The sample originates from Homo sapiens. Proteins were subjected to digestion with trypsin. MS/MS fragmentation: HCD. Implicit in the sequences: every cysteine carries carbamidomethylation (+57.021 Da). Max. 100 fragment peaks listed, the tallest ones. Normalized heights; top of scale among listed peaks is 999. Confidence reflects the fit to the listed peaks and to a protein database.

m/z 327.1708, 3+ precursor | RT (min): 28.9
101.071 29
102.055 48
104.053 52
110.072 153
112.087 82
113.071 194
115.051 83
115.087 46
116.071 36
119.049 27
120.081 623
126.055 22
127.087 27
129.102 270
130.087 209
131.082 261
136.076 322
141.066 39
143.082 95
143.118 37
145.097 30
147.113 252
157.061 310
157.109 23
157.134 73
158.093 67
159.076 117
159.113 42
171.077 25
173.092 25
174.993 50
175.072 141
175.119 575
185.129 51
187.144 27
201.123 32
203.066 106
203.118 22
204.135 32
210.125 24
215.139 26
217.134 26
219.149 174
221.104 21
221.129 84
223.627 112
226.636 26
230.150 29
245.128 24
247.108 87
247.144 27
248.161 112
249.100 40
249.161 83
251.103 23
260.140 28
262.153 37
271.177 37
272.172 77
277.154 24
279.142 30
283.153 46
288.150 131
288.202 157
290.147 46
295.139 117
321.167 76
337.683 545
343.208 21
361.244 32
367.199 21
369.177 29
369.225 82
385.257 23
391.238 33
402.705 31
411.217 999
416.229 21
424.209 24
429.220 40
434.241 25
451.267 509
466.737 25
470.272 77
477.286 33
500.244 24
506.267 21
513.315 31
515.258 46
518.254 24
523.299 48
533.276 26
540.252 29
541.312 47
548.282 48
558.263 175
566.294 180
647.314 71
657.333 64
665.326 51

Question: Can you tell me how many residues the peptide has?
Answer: 8 amino acid residues.

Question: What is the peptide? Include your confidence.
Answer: GTFVERDR - almost certain

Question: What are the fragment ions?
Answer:
175.119 → y(1)
290.147 → y(2)
223.627 → y(3)++
288.150 → y(4)++
337.683 → y(5)++
411.217 → y(6)++
159.076 → b(2)
157.109 → y(1)-H2O
158.093 → y(1)-NH3
429.220 → y(3)-NH3
558.263 → y(4)-NH3
279.142 → y(4)-H2O++
657.333 → y(5)-NH3
402.705 → y(6)-NH3++
141.066 → b(2)-H2O
131.082 → a(2)
321.167 → precursor-H2O+++
500.244 → int(VERD)
102.055 → imm E
112.087 → imm R-NH3
120.081 → imm F

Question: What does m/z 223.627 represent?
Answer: The peak at m/z 223.627 is y(3)++: the last 3 residues (RDR), charge 2+.

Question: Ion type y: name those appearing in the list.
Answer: y1, y2, y3, y4, y5 and y6.

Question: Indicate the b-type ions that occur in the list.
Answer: b2.

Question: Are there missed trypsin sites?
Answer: 1 (after R6).